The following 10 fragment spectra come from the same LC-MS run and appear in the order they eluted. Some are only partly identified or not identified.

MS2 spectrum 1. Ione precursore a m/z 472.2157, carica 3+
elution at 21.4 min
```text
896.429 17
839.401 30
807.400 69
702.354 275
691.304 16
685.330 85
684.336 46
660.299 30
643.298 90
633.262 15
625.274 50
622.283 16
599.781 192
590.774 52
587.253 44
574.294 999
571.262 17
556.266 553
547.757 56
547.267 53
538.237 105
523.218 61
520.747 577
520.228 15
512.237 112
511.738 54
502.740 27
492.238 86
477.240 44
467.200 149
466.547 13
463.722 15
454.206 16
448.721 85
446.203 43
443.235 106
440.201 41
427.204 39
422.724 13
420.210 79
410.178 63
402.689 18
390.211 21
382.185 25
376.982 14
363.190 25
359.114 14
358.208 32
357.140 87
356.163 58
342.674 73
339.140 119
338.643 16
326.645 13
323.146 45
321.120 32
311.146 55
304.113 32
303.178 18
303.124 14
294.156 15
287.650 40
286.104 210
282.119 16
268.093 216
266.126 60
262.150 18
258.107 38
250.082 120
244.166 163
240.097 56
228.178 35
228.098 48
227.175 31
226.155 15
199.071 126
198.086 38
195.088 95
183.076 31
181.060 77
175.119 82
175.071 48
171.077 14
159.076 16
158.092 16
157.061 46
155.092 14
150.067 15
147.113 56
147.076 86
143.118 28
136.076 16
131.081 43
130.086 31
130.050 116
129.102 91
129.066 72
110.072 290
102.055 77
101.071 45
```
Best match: [Acetyl]-SSSAGSGHQPSQSR
Estimated confidence: high, 99%
Bond coverage: 13 of 13
Species: Homo sapiens
Order taken from the database: none
What each peak is: y1 175.119, y2 262.150, y3 390.211, y4 477.240, y5 574.294, y5++ 287.650, y6 702.354, y7++ 420.210, y8 896.429, y8++ 448.721, y9++ 492.238, y10++ 520.747, y11++ 556.266, y12++ 599.781, y13++ 643.298, b1 130.050, b3 304.113, y1-NH3 158.092, y6-H2O 684.336, y6-NH3 685.330, y6-H2O++ 342.674, y10-H2O++ 511.738, y10-NH3++ 512.237, y11-H2O++ 547.267, y11-NH3++ 547.757, y12-H2O++ 590.774, b2-H2O 199.071, b3-H2O 286.104, a1 102.055, int(AG) 129.066, int(SA-CO) 131.081, int(SS-CO) 147.076, int(SS-H2O) 157.061, int(SA) 159.076, int(SS) 175.071, int(GH) 195.088, int(HQ) 266.126, int(SGH) 282.119, int(GHQ) 323.146, int(GSGH) 339.140, int(SGHQ) 410.178, immonium Q 101.071, immonium H 110.072

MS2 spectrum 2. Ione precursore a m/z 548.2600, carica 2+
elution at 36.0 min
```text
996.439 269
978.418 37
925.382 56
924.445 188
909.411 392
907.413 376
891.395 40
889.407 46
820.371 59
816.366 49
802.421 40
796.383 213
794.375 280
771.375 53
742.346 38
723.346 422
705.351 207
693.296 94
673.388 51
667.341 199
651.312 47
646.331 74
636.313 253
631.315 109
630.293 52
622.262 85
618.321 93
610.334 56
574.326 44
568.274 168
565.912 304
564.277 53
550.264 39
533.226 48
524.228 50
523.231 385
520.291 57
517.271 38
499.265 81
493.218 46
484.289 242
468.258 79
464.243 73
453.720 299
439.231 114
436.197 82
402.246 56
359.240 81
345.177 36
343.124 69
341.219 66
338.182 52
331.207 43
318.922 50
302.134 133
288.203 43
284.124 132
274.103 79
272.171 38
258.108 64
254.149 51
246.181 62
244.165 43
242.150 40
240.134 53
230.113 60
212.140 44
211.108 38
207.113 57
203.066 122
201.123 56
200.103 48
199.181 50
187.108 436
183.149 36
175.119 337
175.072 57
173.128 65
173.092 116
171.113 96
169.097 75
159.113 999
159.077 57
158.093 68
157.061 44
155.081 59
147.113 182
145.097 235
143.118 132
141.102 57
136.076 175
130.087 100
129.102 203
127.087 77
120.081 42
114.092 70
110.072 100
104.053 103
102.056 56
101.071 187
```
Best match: VSDASISTC[Carbamidomethyl]R
Estimated confidence: high, 99%
Bond coverage: 8 of 9
Species: Homo sapiens
Order taken from the database: T8-C9
What each peak is: y1 175.119, y3 436.197, y4 523.231, y5 636.313, y6 723.346, y7 794.375, y8 909.411, y9 996.439, b2 187.108, b3 302.134, y1-NH3 158.093, y8-H2O 891.395, b2-H2O 169.097, b3-H2O 284.124, a2 159.113, int(SDA) 274.103
Probably co-isolated: TAQEVETYR, charge 2, m/z 548.77; its peaks: b2 173.092, y2 338.182, y3 439.231, y4 568.274, y5 667.341, y6 796.383, y7 924.445

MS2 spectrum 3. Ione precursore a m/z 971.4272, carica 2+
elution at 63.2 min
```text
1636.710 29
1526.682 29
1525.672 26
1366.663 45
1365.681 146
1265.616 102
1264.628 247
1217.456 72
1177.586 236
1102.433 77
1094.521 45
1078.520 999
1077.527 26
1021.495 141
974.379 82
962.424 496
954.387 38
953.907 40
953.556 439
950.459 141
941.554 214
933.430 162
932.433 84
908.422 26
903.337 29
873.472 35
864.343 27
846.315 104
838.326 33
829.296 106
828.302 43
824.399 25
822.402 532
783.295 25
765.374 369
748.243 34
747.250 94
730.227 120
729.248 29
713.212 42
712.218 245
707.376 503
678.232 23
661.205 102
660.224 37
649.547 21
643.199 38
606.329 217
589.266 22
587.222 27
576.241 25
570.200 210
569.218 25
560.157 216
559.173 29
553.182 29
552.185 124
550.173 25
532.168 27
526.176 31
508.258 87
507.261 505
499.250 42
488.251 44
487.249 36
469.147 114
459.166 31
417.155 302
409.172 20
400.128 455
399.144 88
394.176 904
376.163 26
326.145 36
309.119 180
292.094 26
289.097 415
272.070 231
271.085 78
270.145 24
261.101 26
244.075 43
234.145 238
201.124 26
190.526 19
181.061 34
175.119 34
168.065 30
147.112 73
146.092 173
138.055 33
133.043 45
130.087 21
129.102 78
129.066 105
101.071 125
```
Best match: QC[Carbamidomethyl]QC[Carbamidomethyl]TSVGAQN[Deamidated]TVIC[Carbamidomethyl]SK
Estimated confidence: high, 99%
Bond coverage: 15 of 16
Species: Homo sapiens
Order taken from the database: Q1-C2
What each peak is: y1 147.112, y2 234.145, y3 394.176, y4 507.261, y5 606.329, y6 707.376, y7 822.402, y8 950.459, y9 1021.495, y10 1078.520, y11 1177.586, y12 1264.628, y13 1365.681, b2 289.097, b3 417.155, b5 678.232, b7 864.343, y1-H2O 129.102, y1-NH3 130.087, y3-H2O 376.163, y8-NH3 933.430, y15-NH3 1636.710, b2-H2O 271.085, b2-NH3 272.070, b3-H2O 399.144, b3-NH3 400.128, b4-H2O 559.173, b4-NH3 560.157, b5-H2O 660.224, b5-NH3 661.205, b6-H2O 747.250, b6-NH3 748.243, b7-H2O 846.315, b8-H2O 903.337, b9-H2O 974.379, b10-H2O 1102.433, b11-H2O 1217.456, a1 101.071, a2 261.101, precursor-H2O++ 962.424, int(GA) 129.066, int(TV) 201.124, int(C[Carbamidomethyl]QC[Carbamidomethyl]T) 550.173, immonium C(cam) 133.043

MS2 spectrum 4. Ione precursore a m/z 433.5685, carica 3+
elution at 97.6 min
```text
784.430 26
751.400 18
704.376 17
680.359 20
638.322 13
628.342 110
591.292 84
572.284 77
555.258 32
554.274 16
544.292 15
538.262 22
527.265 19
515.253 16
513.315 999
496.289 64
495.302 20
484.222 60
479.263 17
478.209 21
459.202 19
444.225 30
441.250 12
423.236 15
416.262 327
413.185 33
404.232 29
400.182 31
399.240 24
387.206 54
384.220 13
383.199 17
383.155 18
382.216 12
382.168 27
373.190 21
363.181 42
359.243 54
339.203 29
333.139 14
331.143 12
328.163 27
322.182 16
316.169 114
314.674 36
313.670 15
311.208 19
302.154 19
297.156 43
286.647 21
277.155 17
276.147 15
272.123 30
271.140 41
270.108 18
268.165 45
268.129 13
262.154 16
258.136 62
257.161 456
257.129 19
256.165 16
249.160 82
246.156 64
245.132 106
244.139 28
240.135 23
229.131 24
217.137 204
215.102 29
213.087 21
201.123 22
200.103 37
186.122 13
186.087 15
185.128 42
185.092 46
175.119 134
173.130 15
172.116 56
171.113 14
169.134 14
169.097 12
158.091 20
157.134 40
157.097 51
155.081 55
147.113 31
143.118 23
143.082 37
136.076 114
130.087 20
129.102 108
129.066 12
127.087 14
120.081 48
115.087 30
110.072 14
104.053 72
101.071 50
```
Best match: MLAAQGVDPGLAR
Estimated confidence: high, 99%
Bond coverage: 11 of 12
Species: Homo sapiens
Order taken from the database: M1-L2
What each peak is: y1 175.119, y2 246.156, y3 359.243, y4 416.262, y5 513.315, y5++ 257.161, y6 628.342, y6++ 314.674, y8 784.430, b2 245.132, b3 316.169, b4 387.206, b6 572.284, y1-NH3 158.091, y2-NH3 229.131, y5-NH3 496.289, b6-H2O 554.274, b6-NH3 555.258, a2 217.137, a6 544.292, int(AA-CO) 115.087, int(PG-CO) 127.087, int(GV-CO) 129.102, int(AA) 143.082, int(GL-CO) 143.118, int(PG) 155.081, int(GV) 157.097, int(LA-CO) 157.134, int(GL) 171.113, int(DP-CO) 185.092, int(LA) 185.128, int(QG) 186.087, int(AQ) 200.103, int(DP) 213.087, int(VD) 215.102, int(LAA) 256.165, int(PGL) 268.165, int(DPG) 270.108, int(AAQ) 271.140, int(GVD) 272.123, int(AAQG) 328.163, int(PGLA) 339.203, int(QGVD) 400.182, immonium Q 101.071, immonium M 104.053

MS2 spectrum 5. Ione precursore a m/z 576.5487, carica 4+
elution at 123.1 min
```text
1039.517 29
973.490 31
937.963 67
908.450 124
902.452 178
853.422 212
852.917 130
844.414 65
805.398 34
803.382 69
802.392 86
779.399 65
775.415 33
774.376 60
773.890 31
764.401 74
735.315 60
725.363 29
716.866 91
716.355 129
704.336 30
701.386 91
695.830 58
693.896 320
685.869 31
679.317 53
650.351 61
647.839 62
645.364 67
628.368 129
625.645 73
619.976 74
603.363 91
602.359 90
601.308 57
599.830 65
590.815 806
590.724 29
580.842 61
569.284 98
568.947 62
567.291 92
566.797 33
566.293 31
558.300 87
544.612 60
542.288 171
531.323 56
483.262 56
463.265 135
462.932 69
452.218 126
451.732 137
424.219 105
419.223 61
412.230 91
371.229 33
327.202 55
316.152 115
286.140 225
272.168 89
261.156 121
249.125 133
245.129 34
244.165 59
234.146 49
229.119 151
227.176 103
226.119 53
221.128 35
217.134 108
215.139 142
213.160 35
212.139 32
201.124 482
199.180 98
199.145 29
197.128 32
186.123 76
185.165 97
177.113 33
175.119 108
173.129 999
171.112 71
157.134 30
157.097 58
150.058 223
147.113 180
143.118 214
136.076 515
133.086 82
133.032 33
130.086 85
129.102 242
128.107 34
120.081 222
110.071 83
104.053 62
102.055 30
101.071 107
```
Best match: TVDLGLTGN[Deamidated]HGVVHPSLADSANK
Estimated confidence: high, 99%
Bond coverage: 13 of 22
Species: Homo sapiens
Order taken from the database: T1-V2, G5-L6, N9-H10, G11-V13, S16-D19, S20-A21
What each peak is: y1 147.113, y2 261.156, y4 419.223, y8 805.398, y9 902.452, y9++ 451.732, y10 1039.517, y13++ 647.839, y15++ 773.890, y16++ 802.392, y17++ 852.917, y17+++ 568.947, y19++ 937.963, y19+++ 625.645, b2 201.124, b3 316.152, y1-H2O 129.102, y1-NH3 130.086, y17-NH3++ 844.414, a2 173.129, int(DLG) 286.140, immonium H 110.071, y17+++ 13C 569.284, y17++ 13C 853.422

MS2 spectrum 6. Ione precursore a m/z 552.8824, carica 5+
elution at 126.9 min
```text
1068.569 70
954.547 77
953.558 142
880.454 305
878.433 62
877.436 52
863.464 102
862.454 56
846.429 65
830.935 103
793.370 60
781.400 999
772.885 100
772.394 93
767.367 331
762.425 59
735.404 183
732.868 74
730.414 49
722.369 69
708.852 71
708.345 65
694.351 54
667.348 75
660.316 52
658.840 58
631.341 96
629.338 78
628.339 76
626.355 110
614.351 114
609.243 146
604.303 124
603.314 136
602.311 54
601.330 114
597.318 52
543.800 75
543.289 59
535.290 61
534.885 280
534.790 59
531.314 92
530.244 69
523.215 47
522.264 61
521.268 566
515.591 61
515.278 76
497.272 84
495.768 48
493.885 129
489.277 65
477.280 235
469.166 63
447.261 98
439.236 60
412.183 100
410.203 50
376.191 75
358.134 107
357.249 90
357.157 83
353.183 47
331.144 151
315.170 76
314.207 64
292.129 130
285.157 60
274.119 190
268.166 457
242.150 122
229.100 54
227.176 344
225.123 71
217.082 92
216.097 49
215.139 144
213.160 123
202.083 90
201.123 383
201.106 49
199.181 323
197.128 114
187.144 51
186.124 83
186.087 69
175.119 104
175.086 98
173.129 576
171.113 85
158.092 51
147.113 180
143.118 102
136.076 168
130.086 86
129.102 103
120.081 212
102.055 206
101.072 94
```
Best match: SLLSNVEGDNAVPMQHN[Deamidated]NRPTQPLK
Estimated confidence: fairly high, 90%
Bond coverage: 13 of 24
Species: Homo sapiens
Order taken from the database: S1-L2, S4-N5, E7-A11, N18-Q22, P23-L24
What each peak is: y1 147.113, y3 357.249, y8 953.558, y8++ 477.280, y9 1068.569, y9++ 534.790, y10++ 603.314, y11++ 667.348, y12++ 732.868, y13++ 781.400, y13+++ 521.268, y14++ 830.935, b2 201.123, b3 314.207, b5 515.278, b6 614.351, y1-H2O 129.102, y1-NH3 130.086, y11-NH3++ 658.840, y13-H2O++ 772.394, y13-NH3++ 772.885, b5-H2O 497.272, b6-NH3 597.318, a2 173.129, int(AVP) 268.166, int(NAV) 285.157, int(PMQ) 357.157, int(GDNA) 358.134, int(PMQHN[Deamidated]) 609.243, immonium Q 101.072, immonium E 102.055, y9++ 13C 535.290

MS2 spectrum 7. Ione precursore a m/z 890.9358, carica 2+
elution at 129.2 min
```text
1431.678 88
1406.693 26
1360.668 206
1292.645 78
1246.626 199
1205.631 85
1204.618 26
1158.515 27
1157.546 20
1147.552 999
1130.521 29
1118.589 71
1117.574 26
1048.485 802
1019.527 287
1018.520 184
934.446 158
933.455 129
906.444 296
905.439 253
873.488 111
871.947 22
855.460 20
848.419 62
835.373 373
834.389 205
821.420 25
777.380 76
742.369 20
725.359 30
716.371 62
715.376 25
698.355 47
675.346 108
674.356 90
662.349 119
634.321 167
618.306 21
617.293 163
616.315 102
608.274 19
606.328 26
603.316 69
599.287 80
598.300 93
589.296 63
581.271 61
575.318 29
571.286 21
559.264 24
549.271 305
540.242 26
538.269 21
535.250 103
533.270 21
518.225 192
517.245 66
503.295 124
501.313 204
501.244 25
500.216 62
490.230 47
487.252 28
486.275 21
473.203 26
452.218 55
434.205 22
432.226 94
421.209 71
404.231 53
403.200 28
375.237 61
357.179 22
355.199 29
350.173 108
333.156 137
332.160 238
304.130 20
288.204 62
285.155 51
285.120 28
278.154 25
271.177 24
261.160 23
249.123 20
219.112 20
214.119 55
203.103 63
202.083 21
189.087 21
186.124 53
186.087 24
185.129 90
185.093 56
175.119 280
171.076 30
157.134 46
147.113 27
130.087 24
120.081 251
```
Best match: TTFANVVN[Deamidated]VC[Carbamidomethyl]GNQSIR
Estimated confidence: low, 50%
Competing matches: TTFANVVNVC[Carbamidomethyl]GN[Deamidated]QSIR, low, 45%
Too few site-determining ions to place the modification firmly.
Species: Homo sapiens
What each peak is under the best match: y1 175.119, y2 288.204, y3 375.237, y4 503.295, y6 674.356, y7 834.389, y8 933.455, y9 1048.485, y10 1147.552, y11 1246.626, y12 1360.668, b2 203.103, b3 350.173, b4 421.209, b5 535.250, b6 634.321, b8 848.419, y2-NH3 271.177, y4-NH3 486.275, y10-NH3 1130.521, b2-H2O 185.093, b3-H2O 332.160, b4-H2O 403.200, b5-H2O 517.245, b5-NH3 518.225, b6-H2O 616.315, b6-NH3 617.293, b7-H2O 715.376, b7-NH3 716.371, a6 606.328, int(AN) 186.087, int(NV-CO) 186.124, int(NV) 214.119, int(FA) 219.112, int(TF) 249.123, int(ANV) 285.155, int(FAN) 333.156, int(FANV) 432.226, int(TFAN) 434.205, immonium F 120.081

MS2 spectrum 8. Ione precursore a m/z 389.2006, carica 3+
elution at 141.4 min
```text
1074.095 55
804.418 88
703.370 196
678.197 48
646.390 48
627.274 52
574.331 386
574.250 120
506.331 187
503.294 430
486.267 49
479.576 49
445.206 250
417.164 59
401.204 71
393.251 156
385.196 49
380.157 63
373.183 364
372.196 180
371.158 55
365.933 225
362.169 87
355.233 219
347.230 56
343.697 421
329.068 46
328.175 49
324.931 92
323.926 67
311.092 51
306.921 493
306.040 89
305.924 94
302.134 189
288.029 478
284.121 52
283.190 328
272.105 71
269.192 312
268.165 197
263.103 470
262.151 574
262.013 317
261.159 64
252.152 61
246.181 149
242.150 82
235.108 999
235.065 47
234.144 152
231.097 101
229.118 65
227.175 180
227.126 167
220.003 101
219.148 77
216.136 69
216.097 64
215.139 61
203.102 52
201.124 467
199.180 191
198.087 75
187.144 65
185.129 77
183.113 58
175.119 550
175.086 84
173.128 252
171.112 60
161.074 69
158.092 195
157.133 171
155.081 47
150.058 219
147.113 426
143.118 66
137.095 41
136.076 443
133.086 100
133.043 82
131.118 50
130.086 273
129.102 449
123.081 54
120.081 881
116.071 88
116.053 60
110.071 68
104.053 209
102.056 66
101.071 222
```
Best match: DFVTEALQSR
Estimated confidence: high, 99%
Bond coverage: 7 of 9
Species: Homo sapiens
Order taken from the database: D1-F2, L7-Q8
What each peak is: y1 175.119, y2 262.151, y4 503.294, y4++ 252.152, y5 574.331, y6 703.370, y7 804.418, b2 263.103, b3 362.169, y1-NH3 158.092, y3-H2O 372.196, y3-NH3 373.183, y4-NH3 486.267, b4-H2O 445.206, b5-H2O 574.250, a2 235.108, int(TEA) 302.134, int(VTEA) 401.204, immonium Q 101.071, immonium E 102.056, immonium F 120.081

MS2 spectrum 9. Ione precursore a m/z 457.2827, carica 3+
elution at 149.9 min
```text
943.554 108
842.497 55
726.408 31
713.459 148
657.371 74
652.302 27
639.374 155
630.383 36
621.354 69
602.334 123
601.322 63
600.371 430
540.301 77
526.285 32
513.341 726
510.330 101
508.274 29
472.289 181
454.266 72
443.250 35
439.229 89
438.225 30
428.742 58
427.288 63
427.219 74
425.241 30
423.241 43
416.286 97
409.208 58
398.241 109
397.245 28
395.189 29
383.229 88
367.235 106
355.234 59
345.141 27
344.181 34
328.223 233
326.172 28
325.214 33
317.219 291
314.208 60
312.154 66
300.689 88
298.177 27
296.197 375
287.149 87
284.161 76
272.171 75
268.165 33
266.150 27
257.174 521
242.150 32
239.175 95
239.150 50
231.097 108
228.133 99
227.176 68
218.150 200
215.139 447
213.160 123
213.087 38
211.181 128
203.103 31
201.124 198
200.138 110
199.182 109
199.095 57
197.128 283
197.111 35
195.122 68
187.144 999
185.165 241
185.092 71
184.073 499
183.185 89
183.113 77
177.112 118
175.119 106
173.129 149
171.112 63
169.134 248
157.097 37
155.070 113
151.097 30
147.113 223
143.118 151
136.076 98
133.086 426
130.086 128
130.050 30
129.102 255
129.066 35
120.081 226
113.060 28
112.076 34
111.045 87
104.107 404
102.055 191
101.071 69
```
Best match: TIIVTELSPVVAK
Estimated confidence: high, 99%
Bond coverage: 11 of 12
Species: Homo sapiens
Order taken from the database: T1-I2
What each peak is: y1 147.113, y2 218.150, y3 317.219, y4 416.286, y5 513.341, y5++ 257.174, y6 600.371, y6++ 300.689, y7 713.459, y8 842.497, y9 943.554, b2 215.139, b3 328.223, b4 427.288, y1-H2O 129.102, y1-NH3 130.086, y2-H2O 200.138, y2-NH3 201.124, b2-H2O 197.128, b5-H2O 510.330, b6-H2O 639.374, a2 187.144, int(VA-CO) 143.118, int(SP-CO) 157.097, int(VA) 171.112, int(SP) 185.092, int(IV-CO) 185.165, int(II-CO) 199.182, int(TE-CO) 203.103, int(TE-H2O) 213.087, int(IV) 213.160, int(II) 227.176, int(TE) 231.097, int(SPV-H2O) 266.150, int(SPV) 284.161, int(PVV) 296.197, int(LSP) 298.177, int(IVT) 314.208, int(TEL-H2O) 326.172, int(TEL) 344.181, int(PVVA) 367.235, int(SPVV) 383.229, int(LSPV) 397.245, int(ELSP) 427.219, int(IVTE) 443.250, immonium E 102.055

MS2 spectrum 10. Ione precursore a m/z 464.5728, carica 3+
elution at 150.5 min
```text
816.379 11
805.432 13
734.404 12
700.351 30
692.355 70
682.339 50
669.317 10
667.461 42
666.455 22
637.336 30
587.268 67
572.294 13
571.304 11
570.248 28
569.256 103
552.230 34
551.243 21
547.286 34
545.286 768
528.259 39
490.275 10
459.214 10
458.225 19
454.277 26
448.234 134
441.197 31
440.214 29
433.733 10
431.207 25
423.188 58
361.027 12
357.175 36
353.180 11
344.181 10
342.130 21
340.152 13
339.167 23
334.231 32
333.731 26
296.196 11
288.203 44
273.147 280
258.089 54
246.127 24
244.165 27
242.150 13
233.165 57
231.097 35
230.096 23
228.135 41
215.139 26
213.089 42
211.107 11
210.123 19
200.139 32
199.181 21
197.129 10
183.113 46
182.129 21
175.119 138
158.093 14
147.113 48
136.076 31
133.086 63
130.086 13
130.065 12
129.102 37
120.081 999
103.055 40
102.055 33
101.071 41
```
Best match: QVETELFPC[Carbamidomethyl]LR
Estimated confidence: high, 99%
Bond coverage: 9 of 10
Order taken from the database: Q1-V2
What each peak is: y1 175.119, y2 288.203, y3 448.234, y4 545.286, y4++ 273.147, y5 692.355, y6 805.432, b2 228.135, b3 357.175, b4 458.225, b5 587.268, b6 700.351, y1-NH3 158.093, y3-NH3 431.207, y4-NH3 528.259, b2-H2O 210.123, b2-NH3 211.107, b3-H2O 339.167, b3-NH3 340.152, b4-H2O 440.214, b4-NH3 441.197, b5-H2O 569.256, b6-H2O 682.339, a1 101.071, a2 200.139, int(ET-H2O) 213.089, int(PC[Carbamidomethyl]-CO) 230.096, int(ET) 231.097, int(PC[Carbamidomethyl]) 258.089, int(TEL) 344.181, immonium E 102.055, immonium F 120.081

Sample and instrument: This sample is of Homo sapiens origin. Conditions of this sample: material: colorectal tissue, microdissected cells (FFPE); clinical group: normal mucosa. Digestion protease: trypsin. The technique used to fragment the peptides was HCD.